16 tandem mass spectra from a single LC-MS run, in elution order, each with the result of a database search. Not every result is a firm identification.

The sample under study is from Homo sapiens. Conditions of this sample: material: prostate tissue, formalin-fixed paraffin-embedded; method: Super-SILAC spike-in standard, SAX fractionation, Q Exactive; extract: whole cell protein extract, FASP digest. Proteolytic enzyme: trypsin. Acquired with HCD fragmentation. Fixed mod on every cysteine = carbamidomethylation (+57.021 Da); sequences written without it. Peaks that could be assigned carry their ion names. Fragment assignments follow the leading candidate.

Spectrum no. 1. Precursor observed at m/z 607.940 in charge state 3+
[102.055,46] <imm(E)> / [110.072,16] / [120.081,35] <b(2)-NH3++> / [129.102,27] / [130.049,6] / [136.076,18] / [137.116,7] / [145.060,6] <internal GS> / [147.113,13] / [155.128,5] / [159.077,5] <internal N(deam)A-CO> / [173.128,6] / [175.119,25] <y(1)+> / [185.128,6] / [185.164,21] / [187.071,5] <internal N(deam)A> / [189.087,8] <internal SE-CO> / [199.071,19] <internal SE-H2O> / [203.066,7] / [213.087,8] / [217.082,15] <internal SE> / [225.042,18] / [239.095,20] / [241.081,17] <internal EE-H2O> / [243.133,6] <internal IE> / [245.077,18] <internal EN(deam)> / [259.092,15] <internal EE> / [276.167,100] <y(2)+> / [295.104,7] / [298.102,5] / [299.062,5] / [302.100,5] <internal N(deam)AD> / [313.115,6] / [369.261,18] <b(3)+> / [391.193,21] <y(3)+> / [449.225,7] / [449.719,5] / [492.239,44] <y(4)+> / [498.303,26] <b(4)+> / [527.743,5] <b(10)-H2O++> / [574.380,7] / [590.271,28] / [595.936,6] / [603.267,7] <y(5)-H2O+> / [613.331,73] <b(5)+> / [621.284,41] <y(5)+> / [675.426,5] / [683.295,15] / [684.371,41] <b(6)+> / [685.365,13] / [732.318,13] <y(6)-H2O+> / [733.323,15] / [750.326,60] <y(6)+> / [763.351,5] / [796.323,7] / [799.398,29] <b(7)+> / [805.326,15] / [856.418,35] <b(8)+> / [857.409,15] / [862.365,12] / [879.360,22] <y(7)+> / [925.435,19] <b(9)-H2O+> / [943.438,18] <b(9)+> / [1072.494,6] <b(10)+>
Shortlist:
- RVIEN(deam)ADGSEEETDTR, probability 0.99
Molecular formula: C71H116N22O34
Neutral mass: 1820.798 Da

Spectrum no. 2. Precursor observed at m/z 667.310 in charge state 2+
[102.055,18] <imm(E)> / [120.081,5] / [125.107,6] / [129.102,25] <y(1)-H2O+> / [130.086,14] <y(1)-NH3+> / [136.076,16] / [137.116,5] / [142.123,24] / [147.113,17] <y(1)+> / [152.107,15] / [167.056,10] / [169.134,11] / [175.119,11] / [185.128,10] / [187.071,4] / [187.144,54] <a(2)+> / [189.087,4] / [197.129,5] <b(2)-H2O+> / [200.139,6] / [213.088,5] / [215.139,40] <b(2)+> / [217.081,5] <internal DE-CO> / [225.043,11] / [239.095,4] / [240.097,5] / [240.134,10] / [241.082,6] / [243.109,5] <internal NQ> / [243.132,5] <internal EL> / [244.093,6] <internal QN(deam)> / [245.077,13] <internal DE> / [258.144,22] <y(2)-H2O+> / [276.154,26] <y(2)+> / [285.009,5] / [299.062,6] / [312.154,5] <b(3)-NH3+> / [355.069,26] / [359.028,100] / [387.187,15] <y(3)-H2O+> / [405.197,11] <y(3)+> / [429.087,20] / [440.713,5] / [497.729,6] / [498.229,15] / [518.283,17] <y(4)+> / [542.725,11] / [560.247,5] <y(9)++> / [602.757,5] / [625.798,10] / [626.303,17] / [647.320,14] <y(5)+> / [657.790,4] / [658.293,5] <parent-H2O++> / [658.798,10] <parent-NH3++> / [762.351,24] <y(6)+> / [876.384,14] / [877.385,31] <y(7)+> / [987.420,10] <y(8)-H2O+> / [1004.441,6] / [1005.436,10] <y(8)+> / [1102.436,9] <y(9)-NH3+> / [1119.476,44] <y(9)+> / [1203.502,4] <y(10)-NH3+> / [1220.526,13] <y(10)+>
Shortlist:
- LTNQN(deam)DELEEK, probability 0.55
- LTNQ(deam)NDELEEK, probability 0.30
- LTN(deam)QNDELEEK, probability 0.10
Neutral mass: 1332.605 Da

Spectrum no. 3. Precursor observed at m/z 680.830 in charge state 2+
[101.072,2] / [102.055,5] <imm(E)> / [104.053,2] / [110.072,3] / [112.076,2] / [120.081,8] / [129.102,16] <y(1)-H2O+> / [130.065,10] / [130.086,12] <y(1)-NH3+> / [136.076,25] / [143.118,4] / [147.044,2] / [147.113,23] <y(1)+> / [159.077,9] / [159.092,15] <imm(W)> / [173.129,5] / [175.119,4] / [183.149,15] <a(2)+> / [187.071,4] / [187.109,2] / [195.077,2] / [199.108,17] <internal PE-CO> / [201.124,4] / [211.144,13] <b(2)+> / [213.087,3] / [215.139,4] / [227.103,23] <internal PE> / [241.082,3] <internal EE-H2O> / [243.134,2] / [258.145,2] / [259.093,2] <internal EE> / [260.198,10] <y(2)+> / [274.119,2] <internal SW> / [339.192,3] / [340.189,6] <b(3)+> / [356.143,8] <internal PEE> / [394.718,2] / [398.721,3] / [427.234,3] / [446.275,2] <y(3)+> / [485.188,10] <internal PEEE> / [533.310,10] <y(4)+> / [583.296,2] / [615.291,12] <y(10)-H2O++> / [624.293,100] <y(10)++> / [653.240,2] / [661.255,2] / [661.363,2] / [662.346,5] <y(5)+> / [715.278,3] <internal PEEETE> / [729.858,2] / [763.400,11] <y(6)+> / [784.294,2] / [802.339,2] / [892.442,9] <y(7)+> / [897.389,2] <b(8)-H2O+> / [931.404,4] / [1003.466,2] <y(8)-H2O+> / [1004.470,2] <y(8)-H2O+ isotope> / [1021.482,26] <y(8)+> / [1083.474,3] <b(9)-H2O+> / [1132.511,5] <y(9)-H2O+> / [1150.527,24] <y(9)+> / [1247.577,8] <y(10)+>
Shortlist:
- LPEEETESWIK, probability 0.99
Molecular formula: C61H93N13O22
Neutral mass: 1359.645 Da

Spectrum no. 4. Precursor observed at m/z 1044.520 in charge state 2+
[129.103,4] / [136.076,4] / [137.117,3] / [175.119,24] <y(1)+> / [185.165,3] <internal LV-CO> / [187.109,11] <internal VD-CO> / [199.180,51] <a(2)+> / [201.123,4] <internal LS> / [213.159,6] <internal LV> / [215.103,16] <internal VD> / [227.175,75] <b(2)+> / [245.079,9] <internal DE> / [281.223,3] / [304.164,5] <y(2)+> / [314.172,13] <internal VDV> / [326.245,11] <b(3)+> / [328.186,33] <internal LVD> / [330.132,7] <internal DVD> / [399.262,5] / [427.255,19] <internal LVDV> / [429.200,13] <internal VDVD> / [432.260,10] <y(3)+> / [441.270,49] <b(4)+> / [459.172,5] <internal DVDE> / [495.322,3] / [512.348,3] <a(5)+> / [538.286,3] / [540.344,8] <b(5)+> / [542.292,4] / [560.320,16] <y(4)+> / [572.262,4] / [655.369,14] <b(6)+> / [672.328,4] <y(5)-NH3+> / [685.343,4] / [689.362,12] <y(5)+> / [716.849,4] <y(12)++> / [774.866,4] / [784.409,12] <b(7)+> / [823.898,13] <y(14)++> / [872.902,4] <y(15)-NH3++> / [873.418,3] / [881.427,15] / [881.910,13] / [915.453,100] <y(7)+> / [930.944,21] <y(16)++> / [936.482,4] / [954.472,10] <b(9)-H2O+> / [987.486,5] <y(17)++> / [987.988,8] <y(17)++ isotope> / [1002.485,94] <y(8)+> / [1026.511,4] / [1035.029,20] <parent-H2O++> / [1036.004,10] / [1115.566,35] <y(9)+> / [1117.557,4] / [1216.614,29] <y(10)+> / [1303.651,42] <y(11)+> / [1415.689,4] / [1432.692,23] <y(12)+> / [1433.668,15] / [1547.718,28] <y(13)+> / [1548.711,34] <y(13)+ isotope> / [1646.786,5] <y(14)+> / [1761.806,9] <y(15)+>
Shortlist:
- LLVDVDESTLSPEEQKER isolated at M+1, probability 0.90
Molecular formula: C88H147N23O35
Neutral mass: 2087.025 Da (M+1 peak)

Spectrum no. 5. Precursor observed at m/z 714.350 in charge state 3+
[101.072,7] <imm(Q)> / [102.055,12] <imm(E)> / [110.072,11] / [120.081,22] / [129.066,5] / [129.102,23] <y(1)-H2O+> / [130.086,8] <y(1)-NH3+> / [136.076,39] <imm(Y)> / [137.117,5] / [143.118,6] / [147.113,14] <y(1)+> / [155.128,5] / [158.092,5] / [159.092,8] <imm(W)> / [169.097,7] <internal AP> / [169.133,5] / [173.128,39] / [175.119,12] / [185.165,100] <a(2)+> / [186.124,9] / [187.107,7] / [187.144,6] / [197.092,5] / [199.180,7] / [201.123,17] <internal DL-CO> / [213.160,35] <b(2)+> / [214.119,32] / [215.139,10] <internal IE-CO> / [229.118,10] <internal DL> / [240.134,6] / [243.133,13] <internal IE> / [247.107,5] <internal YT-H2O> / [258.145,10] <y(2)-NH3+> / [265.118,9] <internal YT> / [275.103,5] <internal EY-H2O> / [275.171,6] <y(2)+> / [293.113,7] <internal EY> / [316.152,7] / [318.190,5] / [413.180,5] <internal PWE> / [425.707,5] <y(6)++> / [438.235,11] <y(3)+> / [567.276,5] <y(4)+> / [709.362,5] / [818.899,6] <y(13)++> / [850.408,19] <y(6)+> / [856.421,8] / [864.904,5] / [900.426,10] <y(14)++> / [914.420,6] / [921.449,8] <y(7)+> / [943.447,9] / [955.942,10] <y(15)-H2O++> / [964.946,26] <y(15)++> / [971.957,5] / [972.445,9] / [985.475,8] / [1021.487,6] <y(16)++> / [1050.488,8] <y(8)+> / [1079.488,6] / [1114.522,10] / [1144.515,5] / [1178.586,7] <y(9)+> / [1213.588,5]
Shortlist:
- VIEYTDLEKEAPWEYQK, probability 0.99
Molecular formula: C99H145N21O32
Neutral mass: 2140.028 Da

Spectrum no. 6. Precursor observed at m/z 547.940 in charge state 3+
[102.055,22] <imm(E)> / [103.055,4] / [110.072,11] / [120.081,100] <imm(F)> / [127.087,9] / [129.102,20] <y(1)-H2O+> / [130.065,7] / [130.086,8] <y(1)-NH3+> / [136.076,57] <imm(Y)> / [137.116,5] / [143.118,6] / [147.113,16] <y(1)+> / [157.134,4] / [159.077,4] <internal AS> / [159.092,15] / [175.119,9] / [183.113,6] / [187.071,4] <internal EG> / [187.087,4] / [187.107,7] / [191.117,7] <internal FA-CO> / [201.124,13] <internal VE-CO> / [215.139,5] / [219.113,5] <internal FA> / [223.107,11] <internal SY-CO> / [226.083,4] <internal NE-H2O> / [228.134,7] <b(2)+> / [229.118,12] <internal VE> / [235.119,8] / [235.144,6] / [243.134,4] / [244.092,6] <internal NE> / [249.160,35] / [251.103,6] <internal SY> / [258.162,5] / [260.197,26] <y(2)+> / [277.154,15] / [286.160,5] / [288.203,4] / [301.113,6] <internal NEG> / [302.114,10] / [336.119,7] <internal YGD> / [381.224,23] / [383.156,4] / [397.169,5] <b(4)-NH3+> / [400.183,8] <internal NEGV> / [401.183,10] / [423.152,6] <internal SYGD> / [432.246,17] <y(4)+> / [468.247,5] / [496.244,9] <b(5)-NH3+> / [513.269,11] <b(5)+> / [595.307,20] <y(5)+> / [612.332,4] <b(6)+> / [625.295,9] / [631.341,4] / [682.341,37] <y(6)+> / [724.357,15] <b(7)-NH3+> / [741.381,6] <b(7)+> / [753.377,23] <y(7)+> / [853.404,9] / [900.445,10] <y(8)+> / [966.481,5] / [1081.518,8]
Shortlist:
- LNEGVVEFASYGDLK isolated at M+1, probability 0.80
- LN(deam)EGVVEFASYGDLK, probability 0.10
Neutral mass: 1640.798 Da (M+1 peak)

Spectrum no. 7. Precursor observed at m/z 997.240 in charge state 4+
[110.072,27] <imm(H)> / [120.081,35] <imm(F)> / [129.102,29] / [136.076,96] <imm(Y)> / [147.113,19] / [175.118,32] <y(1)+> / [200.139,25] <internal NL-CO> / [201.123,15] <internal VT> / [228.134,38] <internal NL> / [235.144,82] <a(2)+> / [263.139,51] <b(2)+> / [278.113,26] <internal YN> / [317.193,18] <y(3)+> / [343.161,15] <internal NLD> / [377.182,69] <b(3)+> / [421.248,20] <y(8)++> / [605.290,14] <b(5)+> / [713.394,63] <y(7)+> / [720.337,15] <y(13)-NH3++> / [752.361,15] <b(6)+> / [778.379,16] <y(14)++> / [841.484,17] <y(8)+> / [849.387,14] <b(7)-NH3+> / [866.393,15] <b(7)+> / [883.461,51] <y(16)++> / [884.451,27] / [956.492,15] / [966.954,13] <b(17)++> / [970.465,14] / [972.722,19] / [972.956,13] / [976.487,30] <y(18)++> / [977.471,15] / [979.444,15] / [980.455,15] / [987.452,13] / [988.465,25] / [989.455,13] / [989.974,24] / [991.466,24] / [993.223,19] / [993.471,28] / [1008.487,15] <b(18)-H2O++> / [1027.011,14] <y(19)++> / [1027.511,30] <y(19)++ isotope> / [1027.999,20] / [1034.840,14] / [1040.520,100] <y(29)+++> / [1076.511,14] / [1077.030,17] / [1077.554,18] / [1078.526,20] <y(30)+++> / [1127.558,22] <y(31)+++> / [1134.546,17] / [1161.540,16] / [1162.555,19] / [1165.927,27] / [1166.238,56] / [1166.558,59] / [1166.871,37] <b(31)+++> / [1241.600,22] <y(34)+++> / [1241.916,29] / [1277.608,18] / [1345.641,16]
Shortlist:
- VYNLDFNPPHVHGIDDVTGEPLVQQEDDKPEAVAAR isolated at M+1, probability 0.90
Molecular formula: C175H266N48O59
Neutral mass: 3984.931 Da (M+1 peak)

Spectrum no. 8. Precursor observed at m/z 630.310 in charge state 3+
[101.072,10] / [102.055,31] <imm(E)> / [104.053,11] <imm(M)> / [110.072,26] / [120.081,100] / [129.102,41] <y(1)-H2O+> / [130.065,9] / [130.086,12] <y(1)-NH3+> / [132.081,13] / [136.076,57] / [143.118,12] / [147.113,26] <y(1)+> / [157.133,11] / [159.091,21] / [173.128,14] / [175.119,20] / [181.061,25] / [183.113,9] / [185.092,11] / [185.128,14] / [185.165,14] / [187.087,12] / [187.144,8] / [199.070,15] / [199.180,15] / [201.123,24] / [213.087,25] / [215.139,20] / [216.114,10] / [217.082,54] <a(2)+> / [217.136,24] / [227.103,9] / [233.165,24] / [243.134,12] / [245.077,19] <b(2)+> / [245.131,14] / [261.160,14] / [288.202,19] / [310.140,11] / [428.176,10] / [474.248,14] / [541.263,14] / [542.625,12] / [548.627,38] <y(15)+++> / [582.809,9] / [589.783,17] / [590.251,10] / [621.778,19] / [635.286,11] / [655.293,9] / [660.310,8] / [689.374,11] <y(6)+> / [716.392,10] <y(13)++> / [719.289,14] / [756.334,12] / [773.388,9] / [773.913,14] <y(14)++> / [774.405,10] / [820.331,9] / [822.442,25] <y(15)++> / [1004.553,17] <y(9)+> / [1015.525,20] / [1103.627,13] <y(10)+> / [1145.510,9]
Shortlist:
- DEPDTNLVALMKEEGVK isolated at M+1, probability 0.65
- DEPDTN(deam)LVALMKEEGVK, probability 0.25
Neutral mass: 1887.908 Da (M+1 peak)

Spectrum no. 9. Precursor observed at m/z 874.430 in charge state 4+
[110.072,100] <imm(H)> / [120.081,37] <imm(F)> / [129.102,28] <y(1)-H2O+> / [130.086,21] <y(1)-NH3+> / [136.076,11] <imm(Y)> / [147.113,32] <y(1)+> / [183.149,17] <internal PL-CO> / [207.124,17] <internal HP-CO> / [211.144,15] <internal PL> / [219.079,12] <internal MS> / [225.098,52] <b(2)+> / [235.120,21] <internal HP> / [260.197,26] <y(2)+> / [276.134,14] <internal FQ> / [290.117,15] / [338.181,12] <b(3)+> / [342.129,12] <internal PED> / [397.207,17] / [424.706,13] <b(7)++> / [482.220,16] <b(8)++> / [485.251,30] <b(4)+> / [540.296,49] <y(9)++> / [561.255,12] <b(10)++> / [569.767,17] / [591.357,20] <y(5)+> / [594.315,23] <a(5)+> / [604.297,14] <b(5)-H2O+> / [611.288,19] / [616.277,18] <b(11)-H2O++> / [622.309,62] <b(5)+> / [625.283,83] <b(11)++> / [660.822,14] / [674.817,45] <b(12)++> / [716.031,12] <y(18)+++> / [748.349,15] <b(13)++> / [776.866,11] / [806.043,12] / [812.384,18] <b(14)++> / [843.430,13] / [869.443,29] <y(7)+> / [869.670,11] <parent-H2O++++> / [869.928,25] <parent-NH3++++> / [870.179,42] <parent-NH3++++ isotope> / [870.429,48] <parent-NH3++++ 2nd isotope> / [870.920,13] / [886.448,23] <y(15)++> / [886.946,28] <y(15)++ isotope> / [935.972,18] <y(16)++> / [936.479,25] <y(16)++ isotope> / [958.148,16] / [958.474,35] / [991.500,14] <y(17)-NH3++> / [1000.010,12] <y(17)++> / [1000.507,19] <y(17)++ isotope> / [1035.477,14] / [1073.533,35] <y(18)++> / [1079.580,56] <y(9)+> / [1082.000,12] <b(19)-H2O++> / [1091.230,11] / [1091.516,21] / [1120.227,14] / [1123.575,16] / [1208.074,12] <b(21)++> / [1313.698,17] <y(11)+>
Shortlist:
- HSLFHPEDTGQVFQVSHSFPHPLYDMSLLK isolated at M+1, probability 0.90
Molecular formula: C161H233N41O45S
Neutral mass: 3493.691 Da (M+1 peak)

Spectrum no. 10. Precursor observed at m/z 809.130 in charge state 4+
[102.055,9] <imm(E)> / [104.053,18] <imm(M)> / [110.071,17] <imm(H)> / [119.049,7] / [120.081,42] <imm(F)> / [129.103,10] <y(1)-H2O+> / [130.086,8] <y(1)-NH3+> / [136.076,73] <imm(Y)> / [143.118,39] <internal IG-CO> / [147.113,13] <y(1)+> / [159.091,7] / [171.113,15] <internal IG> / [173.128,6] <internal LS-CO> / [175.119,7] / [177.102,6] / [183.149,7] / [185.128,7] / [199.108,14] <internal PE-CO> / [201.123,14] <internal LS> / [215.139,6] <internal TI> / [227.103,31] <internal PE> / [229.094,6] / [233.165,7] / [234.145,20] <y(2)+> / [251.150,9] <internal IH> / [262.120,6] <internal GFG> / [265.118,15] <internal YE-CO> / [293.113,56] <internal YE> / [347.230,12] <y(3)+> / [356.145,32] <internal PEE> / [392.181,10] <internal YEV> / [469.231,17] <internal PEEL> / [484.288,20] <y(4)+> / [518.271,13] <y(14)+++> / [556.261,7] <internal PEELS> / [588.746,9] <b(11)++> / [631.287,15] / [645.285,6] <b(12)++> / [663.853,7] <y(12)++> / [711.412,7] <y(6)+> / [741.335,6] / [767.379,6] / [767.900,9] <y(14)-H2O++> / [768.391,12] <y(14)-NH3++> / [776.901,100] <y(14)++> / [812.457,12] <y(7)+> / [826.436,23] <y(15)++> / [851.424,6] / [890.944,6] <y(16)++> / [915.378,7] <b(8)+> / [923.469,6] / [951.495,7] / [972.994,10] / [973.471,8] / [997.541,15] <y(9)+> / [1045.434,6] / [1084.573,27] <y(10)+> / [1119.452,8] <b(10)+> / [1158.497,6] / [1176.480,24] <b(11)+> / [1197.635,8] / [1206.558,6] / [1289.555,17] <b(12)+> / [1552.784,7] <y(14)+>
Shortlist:
- MGEDMHTIGFGIYEVPEELSGQTNIHLSK isolated at M+1, probability 0.90
Molecular formula: C141H218N36O47S2
Neutral mass: 3232.491 Da (M+1 peak)

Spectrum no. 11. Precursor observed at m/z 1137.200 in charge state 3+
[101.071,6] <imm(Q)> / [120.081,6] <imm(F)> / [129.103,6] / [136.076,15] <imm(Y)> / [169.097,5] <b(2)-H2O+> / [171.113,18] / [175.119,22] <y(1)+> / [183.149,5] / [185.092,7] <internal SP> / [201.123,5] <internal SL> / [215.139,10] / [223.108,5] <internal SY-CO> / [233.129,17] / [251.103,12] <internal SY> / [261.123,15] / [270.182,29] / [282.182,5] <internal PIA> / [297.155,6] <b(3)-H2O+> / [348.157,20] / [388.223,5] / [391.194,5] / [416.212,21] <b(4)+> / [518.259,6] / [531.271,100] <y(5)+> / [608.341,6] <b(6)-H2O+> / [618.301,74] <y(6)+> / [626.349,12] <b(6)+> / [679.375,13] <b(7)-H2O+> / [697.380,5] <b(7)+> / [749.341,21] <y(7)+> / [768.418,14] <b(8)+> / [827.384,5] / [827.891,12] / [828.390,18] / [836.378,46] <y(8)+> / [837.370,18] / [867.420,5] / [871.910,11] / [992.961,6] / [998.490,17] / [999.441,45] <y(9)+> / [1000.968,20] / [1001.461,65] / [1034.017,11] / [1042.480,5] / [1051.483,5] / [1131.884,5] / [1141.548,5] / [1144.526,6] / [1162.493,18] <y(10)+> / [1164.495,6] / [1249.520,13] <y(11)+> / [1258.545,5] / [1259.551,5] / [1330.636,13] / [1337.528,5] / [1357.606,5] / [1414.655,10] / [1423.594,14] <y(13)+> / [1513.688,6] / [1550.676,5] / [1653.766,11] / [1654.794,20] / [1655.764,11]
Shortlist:
- VSQTPIAAGTGPNFSLSDLESSSYYSMSPGAMR isolated at M+1, probability 0.85
Molecular formula: C146H226N38O52S2
Neutral mass: 3408.578 Da (M+1 peak)

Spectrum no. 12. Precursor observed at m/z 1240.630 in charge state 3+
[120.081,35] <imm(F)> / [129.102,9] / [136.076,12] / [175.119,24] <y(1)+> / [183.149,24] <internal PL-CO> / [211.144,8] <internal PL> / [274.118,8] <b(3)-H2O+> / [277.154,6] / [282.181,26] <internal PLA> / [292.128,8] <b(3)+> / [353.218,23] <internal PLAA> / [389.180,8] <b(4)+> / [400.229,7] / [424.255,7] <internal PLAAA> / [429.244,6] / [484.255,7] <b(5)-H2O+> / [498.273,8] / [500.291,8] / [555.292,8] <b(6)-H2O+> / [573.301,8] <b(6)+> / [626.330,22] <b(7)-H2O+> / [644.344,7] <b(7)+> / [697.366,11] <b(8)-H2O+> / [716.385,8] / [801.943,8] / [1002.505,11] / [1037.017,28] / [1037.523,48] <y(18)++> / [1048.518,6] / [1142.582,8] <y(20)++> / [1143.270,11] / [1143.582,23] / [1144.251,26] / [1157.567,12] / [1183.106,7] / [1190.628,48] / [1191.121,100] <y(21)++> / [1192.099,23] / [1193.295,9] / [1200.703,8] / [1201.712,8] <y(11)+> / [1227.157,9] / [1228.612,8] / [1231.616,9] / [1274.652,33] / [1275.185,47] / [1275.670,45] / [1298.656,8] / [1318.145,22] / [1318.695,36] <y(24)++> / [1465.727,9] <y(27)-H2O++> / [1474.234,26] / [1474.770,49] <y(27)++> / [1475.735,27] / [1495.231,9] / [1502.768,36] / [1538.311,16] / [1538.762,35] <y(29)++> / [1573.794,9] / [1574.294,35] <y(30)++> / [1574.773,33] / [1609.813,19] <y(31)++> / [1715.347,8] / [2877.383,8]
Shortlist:
- GSFPLAAAGPSQSPAPPLPEEDRMDLN(deam)PSFLGIALR, probability 0.55
- GSFPLAAAGPSQ(deam)SPAPPLPEEDRMDLNPSFLGIALR, probability 0.35
Neutral mass: 3718.868 Da

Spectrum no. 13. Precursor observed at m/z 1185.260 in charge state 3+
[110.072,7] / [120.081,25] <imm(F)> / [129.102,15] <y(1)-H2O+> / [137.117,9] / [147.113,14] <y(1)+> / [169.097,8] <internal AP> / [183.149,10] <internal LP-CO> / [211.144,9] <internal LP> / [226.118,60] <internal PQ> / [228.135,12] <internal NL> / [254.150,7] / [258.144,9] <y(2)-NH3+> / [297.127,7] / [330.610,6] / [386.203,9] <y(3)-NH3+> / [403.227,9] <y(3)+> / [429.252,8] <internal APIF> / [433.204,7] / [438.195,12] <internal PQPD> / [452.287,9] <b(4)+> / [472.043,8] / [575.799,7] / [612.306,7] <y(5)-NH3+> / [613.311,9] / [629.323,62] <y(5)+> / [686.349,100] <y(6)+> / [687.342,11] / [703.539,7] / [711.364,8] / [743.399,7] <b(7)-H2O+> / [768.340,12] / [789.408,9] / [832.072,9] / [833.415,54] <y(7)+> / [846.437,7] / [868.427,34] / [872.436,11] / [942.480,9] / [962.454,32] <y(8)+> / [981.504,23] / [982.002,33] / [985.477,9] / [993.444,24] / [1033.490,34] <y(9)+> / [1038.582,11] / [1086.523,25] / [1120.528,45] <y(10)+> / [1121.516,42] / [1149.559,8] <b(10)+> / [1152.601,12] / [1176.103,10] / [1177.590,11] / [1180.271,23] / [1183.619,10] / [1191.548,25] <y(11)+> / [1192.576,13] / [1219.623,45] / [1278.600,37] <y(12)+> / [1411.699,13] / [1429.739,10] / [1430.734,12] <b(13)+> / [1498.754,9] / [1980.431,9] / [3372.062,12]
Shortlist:
- LLPQPDPQ(deam)QMAPIFASNLELASASAEFGPEQQK, probability 0.40
- LLPQPDPQQ(deam)MAPIFASNLELASASAEFGPEQQK, probability 0.25
- LLPQPDPQQMAPIFASNLELASASAEFGPEQQK isolated at M+1, probability 0.20
Neutral mass: 3552.758 Da

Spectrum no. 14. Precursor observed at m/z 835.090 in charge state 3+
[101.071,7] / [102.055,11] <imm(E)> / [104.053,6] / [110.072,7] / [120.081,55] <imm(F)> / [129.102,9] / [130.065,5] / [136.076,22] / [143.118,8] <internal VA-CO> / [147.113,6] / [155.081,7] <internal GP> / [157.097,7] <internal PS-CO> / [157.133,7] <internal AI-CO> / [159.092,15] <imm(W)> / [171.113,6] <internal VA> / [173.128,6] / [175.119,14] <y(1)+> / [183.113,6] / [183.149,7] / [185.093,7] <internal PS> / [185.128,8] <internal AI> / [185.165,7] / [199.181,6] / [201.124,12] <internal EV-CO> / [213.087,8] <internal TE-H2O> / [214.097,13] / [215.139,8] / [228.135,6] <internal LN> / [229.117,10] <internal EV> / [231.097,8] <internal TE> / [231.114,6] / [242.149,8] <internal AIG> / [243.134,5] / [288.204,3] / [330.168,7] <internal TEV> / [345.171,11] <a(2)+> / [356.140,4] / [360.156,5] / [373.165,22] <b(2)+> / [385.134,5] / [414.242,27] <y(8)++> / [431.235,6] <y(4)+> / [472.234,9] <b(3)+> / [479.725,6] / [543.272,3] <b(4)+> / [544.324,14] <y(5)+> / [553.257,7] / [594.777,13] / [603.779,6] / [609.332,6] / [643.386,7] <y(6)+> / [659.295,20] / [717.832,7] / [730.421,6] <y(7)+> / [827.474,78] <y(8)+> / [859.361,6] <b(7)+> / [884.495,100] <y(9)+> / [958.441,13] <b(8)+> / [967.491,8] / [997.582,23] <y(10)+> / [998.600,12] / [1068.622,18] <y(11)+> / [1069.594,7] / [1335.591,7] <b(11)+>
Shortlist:
- WWVADSNVFTEVAIGPSVLNAAR isolated at M+1, probability 0.90
Molecular formula: C115H172N30O33
Neutral mass: 2502.248 Da (M+1 peak)

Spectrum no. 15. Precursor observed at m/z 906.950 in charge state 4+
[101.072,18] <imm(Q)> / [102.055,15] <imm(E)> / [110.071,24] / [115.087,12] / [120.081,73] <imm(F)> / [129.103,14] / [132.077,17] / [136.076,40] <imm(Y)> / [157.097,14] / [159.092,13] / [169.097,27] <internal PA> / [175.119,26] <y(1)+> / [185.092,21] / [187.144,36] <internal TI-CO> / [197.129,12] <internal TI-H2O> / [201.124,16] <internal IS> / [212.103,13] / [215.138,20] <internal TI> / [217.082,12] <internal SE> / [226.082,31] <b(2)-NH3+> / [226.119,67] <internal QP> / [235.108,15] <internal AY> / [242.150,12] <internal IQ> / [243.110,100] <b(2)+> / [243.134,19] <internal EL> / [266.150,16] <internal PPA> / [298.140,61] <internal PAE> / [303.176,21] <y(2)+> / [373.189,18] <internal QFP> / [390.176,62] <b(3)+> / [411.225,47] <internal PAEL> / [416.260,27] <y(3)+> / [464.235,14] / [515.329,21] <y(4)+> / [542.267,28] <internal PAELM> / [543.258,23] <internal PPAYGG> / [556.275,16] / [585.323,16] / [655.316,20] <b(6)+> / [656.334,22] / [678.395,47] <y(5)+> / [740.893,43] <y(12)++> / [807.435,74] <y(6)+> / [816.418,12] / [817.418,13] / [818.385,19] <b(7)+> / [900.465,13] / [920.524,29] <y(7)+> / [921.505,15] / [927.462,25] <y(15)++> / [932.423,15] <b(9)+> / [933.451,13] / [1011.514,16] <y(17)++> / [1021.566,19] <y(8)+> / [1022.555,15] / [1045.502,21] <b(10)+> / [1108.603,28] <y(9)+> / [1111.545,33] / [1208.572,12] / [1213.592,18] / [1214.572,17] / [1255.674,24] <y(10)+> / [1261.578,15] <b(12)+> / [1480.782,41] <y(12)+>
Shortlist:
- NQFPPAYGGISEVNQPAELMPQFSTIEYVIQR isolated at M+1, probability 0.65
- NQFPPAYGGISEVN(deam)QPAELMPQFSTIEYVIQR, probability 0.15
- NQFPPAYGGISEVNQ(deam)PAELMPQFSTIEYVIQR, probability 0.10
Neutral mass: 3623.771 Da (M+1 peak)

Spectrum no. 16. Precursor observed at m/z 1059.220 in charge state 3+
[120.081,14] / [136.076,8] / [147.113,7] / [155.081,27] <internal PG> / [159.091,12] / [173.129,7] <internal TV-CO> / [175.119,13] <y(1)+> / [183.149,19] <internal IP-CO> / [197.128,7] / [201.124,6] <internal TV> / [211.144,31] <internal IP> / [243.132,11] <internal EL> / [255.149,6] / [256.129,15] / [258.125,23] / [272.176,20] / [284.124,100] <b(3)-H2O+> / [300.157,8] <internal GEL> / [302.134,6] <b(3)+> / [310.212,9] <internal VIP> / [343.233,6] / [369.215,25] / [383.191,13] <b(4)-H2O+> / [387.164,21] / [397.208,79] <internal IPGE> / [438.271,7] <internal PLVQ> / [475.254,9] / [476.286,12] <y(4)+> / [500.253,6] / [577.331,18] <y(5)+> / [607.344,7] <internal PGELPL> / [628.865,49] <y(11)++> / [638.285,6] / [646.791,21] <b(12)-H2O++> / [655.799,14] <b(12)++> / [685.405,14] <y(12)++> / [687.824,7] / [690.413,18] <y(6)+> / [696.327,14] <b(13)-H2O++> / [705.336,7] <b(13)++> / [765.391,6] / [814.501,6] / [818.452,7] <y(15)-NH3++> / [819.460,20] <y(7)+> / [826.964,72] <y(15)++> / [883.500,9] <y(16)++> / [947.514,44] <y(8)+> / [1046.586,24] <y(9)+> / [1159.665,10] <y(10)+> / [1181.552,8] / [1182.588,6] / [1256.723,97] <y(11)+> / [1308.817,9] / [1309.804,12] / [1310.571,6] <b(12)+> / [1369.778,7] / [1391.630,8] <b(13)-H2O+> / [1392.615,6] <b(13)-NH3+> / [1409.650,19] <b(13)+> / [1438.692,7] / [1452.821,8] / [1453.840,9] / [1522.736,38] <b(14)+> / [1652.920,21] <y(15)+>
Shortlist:
- EATVEDLGQHETVIPGELPLVQELTSTLR isolated at M+1, probability 0.90
Molecular formula: C138H228N36O49
Neutral mass: 3174.638 Da (M+1 peak)
Probably co-isolated: AWELYGSPNALVLLIAQEK/2 at m/z 1058.08, with y(1)+ 147.113, b(2)+ 258.125, b(3)+ 387.164, y(4)+ 475.254, b(4)+ 500.253, y(7)+ 814.501